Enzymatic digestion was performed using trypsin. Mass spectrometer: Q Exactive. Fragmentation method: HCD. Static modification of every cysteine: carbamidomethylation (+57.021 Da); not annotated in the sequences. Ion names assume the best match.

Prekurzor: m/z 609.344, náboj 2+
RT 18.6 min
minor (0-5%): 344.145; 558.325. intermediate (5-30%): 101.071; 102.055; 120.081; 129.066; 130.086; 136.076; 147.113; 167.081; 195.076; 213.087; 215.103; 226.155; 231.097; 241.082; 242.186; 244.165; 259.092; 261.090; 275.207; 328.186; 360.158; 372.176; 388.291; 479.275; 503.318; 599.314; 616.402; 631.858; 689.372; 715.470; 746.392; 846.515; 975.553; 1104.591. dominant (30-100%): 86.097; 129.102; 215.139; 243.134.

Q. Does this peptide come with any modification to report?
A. None.

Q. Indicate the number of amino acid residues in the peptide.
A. The peptide is 10 residues long.

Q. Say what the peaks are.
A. y_1 +K 147.113; y_2 +K 275.207; y_3 +L 388.291; y_4 +D 503.318; y_5 +I 616.402; y_6 +V 715.470; y_7 +M 846.515; y_8 +E 975.553; y_9 +E 1104.591; b_2 +LE 243.134; b_3 +E 372.176; y_1-18 129.102; y_1-17 130.086; y_8-18^2 479.275; a_2 215.139; int EE-28 231.097; int EE-18 241.082; int LK 242.186; int EE 259.092; int EM 261.090; int VID 328.186; int EMV 360.158; Imm-L/I 86.097; Imm-E 102.055

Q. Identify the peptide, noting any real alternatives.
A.
1. LEEMVIDLKK 99%

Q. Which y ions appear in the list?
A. y1, y2, y3, y4, y5, y6, y7, y8 and y9.

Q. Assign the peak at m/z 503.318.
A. The ion y_4 accounts for m/z 503.318: the last 4 residues (DLKK), charge 1+.

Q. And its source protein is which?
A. Aminotransferase, class I (COPRO5265_0556, B5Y814, Coprothermobacter proteolyticus), residues 158 to 167.